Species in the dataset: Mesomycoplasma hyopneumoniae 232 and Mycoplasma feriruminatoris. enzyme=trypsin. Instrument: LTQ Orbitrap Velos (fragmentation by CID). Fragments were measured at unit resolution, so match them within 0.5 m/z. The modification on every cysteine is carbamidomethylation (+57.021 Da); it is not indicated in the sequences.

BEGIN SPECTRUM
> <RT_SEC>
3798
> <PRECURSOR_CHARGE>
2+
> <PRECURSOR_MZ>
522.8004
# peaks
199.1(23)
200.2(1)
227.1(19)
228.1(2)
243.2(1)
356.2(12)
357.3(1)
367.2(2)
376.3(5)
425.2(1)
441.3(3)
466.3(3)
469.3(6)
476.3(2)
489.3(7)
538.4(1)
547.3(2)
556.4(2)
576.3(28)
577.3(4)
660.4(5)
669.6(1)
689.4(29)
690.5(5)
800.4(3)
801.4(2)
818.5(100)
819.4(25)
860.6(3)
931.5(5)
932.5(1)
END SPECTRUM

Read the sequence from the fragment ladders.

The 2+ precursor at m/z 522.8004 corresponds to a neutral mass of 1043.586 Da.

The y ladder begins at 19.018 (water plus a proton) and is read from the C-terminus:
y 376.3: +357.3 = a gap that this step does not resolve
y 489.3: +113.0 = L/I
y 576.3: +87.0 = S
y 689.4: +113.1 = L/I
y 818.5: +129.1 = E
y 931.5: +113.0 = L/I
Between the last y ion and the whole peptide (MH+): 113.1 = L/I

b series, N-terminal end first, starting from the mass of a proton (1.007):
b2 227.1: +226.1 = a gap that could be E + P, or L/I + L/I
b3 356.2: +129.1 = E
b4 469.3: +113.1 = L/I
b5 556.4: +87.1 = S

So far the sequence reads LLELSL<357.3>, with masses in place of the unread parts. Each L may be isoleucine.

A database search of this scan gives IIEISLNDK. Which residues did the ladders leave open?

357.3: NDK, 357.165 by calculation
Whole peptide: calculated 1043.586 Da, measured 1043.586.

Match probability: 0.99
Ion assignments: a2 199.1 | b2 227.1 | b3 356.2 | b3 isotope 357.3 | y3 376.3 | a4 441.3 | y8²⁺ 466.3 | b4 469.3 | y4 489.3 | b5 556.4 | y5 576.3 | y5 isotope 577.3 | y6 689.4 | y6 isotope 690.5 | y7-H2O 800.4 | y7 818.5 | y7 isotope 819.4 | y8 931.5 | y8 isotope 932.5